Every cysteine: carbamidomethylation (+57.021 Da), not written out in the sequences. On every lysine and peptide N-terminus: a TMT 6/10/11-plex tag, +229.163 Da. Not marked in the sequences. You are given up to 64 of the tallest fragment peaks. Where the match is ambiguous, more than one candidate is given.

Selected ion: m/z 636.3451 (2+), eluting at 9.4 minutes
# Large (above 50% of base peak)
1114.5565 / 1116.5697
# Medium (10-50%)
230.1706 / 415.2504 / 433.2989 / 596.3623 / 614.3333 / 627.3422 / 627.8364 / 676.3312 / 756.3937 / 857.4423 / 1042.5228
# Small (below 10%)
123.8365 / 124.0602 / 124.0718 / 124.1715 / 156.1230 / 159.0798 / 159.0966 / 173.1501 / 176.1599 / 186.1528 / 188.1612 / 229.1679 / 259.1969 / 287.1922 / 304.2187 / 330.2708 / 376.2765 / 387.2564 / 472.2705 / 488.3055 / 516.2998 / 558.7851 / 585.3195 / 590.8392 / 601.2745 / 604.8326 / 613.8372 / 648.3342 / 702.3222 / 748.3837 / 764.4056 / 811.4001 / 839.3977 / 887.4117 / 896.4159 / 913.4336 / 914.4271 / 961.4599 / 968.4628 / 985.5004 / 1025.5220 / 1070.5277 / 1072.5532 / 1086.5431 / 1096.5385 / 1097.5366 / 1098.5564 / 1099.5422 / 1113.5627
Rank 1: GQTCYGK (firm, 99%)
Calculated monoisotopic mass: 1270.6746 Da; Precursor mass error: +0.9 ppm; Explained intensity: 45%; Backbone bonds with an ion: 6 of 6; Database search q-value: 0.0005; Protein: Pherophorin domain-containing protein (CHLRE_24g755997v5, A0A2K3CN56); Measured neutral mass: 1270.676 Da; Order not fixed by the main ion series: none
Assigned peaks:
| m/z | ion |
|---|---|
| 230.1706 | whole tag |
| 627.8364 | precursor-NH3²⁺ |
| 433.2989 | y2 |
| 857.4423 | y5 |
| 415.2504 | b2 |
| 756.3937 | y4 |
| 596.3623 | y3 |
| 627.3422 | precursor-H2O²⁺ |
| 676.3312 | b4 |
| 516.2998 | b3 |
| 839.3977 | b5 |
| 287.1922 | b1 |
| 387.2564 | a2 |
| 376.2765 | y1 |
| 811.4001 | a5 |
| 896.4159 | b6 |
| 648.3342 | a4 |
| 985.5004 | y6 |
| 488.3055 | a3 |
| 259.1969 | a1 |

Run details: The biological source of the sample is Chlamydomonas reinhardtii. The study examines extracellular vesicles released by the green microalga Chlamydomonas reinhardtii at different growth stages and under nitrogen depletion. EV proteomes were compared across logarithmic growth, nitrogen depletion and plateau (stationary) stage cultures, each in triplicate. Sample details: material: extracellular vesicles from culture medium. The sample was digested using trypsin. Fragment spectra were generated by HCD and measured on Orbitrap Fusion.